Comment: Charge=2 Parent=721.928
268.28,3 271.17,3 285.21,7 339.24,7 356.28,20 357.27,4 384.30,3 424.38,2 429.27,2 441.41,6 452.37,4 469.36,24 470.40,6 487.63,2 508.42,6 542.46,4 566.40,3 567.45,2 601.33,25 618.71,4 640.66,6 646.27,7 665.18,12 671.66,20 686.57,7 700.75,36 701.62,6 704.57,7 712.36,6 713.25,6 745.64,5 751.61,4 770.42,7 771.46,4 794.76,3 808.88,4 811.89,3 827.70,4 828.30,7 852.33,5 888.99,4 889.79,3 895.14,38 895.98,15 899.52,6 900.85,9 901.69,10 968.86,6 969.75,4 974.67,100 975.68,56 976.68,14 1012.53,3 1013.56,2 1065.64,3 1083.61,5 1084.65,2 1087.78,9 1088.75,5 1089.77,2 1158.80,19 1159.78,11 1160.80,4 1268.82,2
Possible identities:
* (carb)-IKAIPQLQGYLR: likely
* IK(carb)AIPQLQGYLR: unlikely
Localization is not certain.
Species: Homo sapiens; Precursor neutral mass: 1441.841 Da
Peaks accounted for for the first candidate: {"b2-NH3": 268.28, "y2-NH3": 271.17, "b2": 285.21, "b3-NH3": 339.24, "b3": 356.28, "b3 isotope": 357.27, "a4": 441.41, "b4-NH3": 452.37, "b4": 469.36, "b4 isotope": 470.40, "y4": 508.42, "b5": 566.40, "y8": 974.67, "y8 isotope": 975.68, "y9": 1087.78, "y9 isotope": 1088.75, "y10": 1158.80, "y10 isotope": 1159.78}

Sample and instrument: The study's record names Homo sapiens and Mus musculus. Peptides were produced with trypsin as the protease. The fragment scans are low resolution (about ±0.5 m/z).